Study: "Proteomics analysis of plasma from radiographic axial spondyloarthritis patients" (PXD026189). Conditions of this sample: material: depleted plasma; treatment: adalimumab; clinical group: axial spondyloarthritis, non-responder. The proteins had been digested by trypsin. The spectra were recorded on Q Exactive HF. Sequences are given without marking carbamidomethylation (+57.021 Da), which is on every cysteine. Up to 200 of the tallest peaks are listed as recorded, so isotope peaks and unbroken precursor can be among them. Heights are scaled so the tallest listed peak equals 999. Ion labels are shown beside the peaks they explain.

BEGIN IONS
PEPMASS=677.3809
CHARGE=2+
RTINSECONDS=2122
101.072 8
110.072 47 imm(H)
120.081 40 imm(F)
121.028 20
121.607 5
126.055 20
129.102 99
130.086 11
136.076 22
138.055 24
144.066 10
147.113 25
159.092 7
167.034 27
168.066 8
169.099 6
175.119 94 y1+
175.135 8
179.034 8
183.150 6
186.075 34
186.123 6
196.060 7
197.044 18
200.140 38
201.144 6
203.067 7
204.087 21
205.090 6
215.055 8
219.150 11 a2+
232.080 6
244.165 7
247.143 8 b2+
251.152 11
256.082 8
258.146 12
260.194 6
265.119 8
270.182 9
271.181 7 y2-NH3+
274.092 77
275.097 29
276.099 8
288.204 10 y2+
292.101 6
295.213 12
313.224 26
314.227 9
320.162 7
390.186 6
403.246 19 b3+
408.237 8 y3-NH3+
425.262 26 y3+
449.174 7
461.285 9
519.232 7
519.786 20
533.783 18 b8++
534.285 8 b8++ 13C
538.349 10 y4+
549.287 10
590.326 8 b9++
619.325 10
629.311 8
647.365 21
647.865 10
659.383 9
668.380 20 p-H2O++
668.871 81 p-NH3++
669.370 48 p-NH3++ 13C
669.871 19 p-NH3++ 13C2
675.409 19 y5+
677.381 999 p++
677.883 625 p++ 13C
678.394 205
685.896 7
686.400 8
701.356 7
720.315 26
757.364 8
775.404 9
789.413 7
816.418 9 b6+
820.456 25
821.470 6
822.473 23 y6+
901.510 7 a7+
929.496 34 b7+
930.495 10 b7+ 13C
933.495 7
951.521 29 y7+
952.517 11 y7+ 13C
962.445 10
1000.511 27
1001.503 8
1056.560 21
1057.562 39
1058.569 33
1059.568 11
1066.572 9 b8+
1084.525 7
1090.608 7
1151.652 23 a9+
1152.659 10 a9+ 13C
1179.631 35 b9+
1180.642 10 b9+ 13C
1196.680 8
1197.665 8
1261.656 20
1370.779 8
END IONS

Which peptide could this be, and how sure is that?
VFREFHLHLR
Posterior probability: 99%

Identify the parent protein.
Complement C4-A (C4A, P0C0L4), residues 829 to 838; it is shared, with other genes numbering 1.

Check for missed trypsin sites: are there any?
Yes; the enzyme missed 1, after R3.